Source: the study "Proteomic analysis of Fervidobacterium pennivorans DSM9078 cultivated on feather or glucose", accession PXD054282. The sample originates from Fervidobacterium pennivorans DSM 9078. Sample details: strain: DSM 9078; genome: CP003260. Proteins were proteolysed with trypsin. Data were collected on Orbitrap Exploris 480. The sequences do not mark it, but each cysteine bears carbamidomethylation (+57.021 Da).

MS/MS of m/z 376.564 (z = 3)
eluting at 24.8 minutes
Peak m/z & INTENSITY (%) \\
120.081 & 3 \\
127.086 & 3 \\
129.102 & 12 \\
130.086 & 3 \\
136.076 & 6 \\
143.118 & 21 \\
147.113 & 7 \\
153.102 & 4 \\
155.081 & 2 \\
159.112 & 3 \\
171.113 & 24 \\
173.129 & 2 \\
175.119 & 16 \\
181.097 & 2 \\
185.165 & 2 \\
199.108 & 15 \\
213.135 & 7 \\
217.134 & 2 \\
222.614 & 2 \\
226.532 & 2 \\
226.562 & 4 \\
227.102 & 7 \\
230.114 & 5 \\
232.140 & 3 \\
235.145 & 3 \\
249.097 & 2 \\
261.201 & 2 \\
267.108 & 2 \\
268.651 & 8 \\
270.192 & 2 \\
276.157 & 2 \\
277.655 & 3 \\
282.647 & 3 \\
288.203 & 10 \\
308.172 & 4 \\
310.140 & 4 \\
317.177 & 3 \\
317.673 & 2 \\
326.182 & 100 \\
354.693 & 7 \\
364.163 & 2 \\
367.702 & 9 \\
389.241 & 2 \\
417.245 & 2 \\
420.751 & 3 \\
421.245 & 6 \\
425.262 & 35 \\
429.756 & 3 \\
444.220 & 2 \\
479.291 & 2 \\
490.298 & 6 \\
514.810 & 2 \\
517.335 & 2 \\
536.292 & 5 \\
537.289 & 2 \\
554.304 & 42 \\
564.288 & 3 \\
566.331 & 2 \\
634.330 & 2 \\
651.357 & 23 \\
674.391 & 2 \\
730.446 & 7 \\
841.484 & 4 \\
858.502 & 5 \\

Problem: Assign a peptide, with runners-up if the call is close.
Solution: VAVQNVKLEK - confident, 99%

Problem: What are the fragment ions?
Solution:
y1-H2O 129.102
y1-NH3 130.086
a2 143.118
y1 147.113
b2-H2O 153.102
b2 171.113
y2 276.157
y3 389.241
y7-H2O(2+) 420.751
y7-NH3(2+) 421.245
y7(2+) 429.756
y8(2+) 479.291
y9(2+) 514.810
y4 517.335
y6 730.446
y7-NH3 841.484
y7 858.502

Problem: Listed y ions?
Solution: y1, y2, y3, y4, y6, y7, y8 and y9.

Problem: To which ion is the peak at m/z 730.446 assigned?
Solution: mz=730.446; ion=y6; description=the last 6 residues (NVKLEK), charge 1+

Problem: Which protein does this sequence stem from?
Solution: 5'-nucleotidase/2',3'-cyclic phosphodiesterase-like hydrolase (Ferpe_1001, H9UC67), residues 289 to 298.

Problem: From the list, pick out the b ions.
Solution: b2.